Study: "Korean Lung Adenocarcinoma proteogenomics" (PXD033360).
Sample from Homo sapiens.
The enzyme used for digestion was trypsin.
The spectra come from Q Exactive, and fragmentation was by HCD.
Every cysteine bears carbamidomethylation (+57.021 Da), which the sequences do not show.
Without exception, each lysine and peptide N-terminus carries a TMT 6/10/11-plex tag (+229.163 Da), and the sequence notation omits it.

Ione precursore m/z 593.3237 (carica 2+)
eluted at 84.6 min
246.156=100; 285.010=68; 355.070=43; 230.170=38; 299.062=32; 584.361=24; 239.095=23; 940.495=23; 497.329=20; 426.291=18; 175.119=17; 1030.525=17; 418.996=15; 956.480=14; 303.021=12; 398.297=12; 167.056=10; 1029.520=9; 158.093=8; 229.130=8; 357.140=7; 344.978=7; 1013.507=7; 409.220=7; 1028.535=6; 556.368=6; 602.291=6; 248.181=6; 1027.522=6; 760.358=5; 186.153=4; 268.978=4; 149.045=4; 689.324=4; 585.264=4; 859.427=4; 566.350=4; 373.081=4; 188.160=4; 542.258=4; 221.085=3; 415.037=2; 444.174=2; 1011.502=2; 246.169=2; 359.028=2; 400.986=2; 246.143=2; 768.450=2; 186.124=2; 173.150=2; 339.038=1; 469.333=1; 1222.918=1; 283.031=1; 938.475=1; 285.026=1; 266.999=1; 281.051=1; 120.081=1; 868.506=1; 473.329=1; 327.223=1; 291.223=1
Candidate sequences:
* PVASPSGDAR - 99%
PTMs: only the fixed ones; Calculated monoisotopic mass: 1184.6352 Da; Mass error: -2.0 ppm; Matched intensity: 48%; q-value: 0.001; From protein: Filamin-A (FLNA, P21333); Neutral mass: 1184.633 Da; Cleavage: one end was not made by the enzyme; Stretches of unproven order: P5-S6, G7-D8
Matched peaks: 175.119 y(1) +R, 246.156 y(2) +A, 602.291 y(6), 689.324 y(7) +S, 760.358 y(8) +A, 859.427 y(9) +V, 327.223 b(1) +P, 426.291 b(2) +V, 497.329 b(3) +A, 584.361 b(4) +S, 768.450 b(6) +PS, 940.495 b(8) +GD, 158.093 y(1)-NH3, 229.130 y(2)-NH3, 585.264 y(6)-NH3, 566.350 b(4)-H2O, 398.297 a(2), 469.333 a(3), 556.368 a(4), 357.140 internal PSGD, 230.170 whole tag